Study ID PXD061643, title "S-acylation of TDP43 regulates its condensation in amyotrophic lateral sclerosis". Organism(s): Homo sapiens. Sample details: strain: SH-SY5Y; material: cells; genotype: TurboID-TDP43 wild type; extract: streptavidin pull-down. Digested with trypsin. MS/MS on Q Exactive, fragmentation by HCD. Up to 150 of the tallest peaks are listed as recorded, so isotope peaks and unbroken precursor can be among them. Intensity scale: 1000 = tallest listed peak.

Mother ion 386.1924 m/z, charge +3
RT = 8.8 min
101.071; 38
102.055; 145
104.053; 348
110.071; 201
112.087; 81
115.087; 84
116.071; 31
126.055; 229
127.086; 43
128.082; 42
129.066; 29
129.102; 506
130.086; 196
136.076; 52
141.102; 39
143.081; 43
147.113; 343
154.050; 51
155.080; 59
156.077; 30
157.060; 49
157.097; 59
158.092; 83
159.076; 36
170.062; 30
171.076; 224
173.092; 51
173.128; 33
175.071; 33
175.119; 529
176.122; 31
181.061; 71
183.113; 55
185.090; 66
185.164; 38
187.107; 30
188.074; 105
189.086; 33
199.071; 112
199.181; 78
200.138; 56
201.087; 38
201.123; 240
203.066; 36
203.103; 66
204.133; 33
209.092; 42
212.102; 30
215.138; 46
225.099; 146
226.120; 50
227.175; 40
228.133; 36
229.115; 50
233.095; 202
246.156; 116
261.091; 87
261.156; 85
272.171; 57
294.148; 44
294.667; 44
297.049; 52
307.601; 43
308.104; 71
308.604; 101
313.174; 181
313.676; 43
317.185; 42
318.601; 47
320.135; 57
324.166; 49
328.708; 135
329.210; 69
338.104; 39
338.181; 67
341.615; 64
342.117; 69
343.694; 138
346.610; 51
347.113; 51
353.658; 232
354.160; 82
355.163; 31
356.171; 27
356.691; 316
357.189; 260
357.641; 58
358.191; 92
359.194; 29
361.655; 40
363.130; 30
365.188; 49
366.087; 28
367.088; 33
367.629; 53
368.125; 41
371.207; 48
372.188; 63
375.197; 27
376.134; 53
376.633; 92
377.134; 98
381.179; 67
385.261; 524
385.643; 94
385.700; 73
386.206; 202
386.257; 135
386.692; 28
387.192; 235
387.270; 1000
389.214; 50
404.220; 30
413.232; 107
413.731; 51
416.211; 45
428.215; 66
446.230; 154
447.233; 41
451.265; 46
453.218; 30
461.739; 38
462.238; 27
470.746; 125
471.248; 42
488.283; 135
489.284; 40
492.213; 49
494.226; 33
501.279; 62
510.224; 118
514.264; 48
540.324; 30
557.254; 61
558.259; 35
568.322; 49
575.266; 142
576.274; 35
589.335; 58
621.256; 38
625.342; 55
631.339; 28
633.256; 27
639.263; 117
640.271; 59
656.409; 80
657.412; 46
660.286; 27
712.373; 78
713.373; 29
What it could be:
1. ESDLSHVQNK	99%
Modified residues: none; Chemical formula: C47H77N15O19; Monoisotopic mass: 1155.5520 Da; Bonds covered: 9 of 9; Protein's organism: Homo sapiens
Identified fragments:
* 101.071 = immonium Q
* 102.055 = a1
* 110.071 = immonium H
* 129.102 = y1-H2O
* 130.086 = y1-NH3
* 147.113 = y1
* 189.086 = a2
* 199.071 = b2-H2O
* 261.156 = y2
* 313.174 = y5 2+
* 313.676 = y5 2+ iso1
* 324.166 = internal SHV
* 338.181 = internal LSH
* 356.691 = y6 2+
* 357.189 = y6 2+ iso1
* 371.207 = y3-H2O
* 372.188 = y3-NH3
* 389.214 = y3
* 413.232 = y7 2+
* 413.731 = y7 2+ iso1
* 461.739 = y8-H2O 2+
* 462.238 = y8-H2O 2+ iso1
* 470.746 = y8 2+
* 471.248 = y8 2+ iso1
* 488.283 = y4
* 489.284 = y4 iso1
* 514.264 = y9 2+
* 625.342 = y5
* 712.373 = y6
* 713.373 = y6 iso1